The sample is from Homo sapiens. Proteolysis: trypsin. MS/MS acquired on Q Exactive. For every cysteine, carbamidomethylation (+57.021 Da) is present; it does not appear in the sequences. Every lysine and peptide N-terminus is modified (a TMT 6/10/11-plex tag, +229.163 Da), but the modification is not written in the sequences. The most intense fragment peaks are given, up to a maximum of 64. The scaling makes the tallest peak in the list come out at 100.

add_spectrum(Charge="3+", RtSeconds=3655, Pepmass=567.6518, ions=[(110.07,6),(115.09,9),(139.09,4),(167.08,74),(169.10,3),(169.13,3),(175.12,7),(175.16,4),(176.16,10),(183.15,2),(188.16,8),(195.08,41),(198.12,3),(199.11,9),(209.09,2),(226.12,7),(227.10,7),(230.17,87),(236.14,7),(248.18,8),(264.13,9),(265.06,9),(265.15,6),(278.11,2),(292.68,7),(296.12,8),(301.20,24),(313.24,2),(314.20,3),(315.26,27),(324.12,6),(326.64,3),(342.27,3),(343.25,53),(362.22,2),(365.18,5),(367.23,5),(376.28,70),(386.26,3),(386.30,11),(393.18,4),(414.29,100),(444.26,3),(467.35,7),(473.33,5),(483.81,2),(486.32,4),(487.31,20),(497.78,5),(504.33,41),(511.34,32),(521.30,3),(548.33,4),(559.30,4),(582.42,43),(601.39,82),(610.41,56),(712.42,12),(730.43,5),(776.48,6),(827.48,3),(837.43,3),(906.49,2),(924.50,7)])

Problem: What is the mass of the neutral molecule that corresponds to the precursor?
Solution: By the relation M = (m/z − 1.00728) × 3, M is 1699.934 Da.

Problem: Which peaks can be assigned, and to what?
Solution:
* 376.28 = y_1
* 504.33 = y_2
* 601.39 = y_3
* 301.20 = y_3^2
* 730.43 = y_4
* 827.48 = y_5
* 343.25 = b_1
* 414.29 = b_2
* 511.34 = b_3
* 610.41 = b_4
* 486.32 = y_2-H2O
* 487.31 = y_2-NH3
* 292.68 = y_3-NH3^2
* 712.42 = y_4-H2O
* 776.48 = b_6-H3PO4
* 315.26 = a_1
* 386.30 = a_2
* 582.42 = a_4
* 169.10 = internal AP
* 198.12 = internal PQ-CO
* 199.11 = internal PE-CO
* 209.09 = internal PE-H2O
* 226.12 = internal PQ
* 227.10 = internal PE
* 265.06 = internal PS[Phospho]
* 230.17 = cleaved tag

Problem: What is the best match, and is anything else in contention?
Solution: LAPVPS[Phospho]PEPQK
ID confidence: 99%

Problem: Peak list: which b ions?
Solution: b1, b2, b3 and b4.

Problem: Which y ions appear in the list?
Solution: y1, y2, y3, y4 and y5.

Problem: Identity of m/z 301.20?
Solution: The identity of the m/z 301.20 peak is y_3^2: the last 3 residues (PQK), charge 2+.